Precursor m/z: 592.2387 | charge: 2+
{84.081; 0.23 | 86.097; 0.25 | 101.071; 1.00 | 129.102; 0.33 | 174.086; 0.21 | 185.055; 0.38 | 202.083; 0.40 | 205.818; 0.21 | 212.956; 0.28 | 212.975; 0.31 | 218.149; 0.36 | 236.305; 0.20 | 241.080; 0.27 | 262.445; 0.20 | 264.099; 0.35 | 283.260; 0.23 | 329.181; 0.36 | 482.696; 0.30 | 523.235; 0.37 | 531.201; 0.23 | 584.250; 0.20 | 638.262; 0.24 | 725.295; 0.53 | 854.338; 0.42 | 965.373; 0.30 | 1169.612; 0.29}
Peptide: SNQESDC[+71.0371]MAK (99%)
PTMs: propionamide on C7; Elemental formula: C44H74N14O20S2; Share of listed intensity explained: 60%; Cleavages seen: 6 of 9; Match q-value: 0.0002; Observed mass: 1182.463 Da; Order taken from the database: S1-N2, C7-M8, A9-K10
Identified fragments: 218.149 y2, 523.235 y4, 638.262 y5, 725.295 y6, 854.338 y7, 202.083 b2, 129.102 y1-18, 965.373 y8-17, 482.696 y8-18(2+), 185.055 b2-17, 174.086 a2, 84.081 imm K-17, 101.071 imm Q

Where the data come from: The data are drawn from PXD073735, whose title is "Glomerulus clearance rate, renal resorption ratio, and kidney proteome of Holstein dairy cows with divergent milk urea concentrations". The sample analysed here came from Bos taurus. Conditions of this sample: strain: German Holstein; material: kidney cortex and medulla; medium: total mixed ration, 15% crude protein. Protease for the digest: trypsin. The mass spectrometer used for acquisition was Q Exactive HF.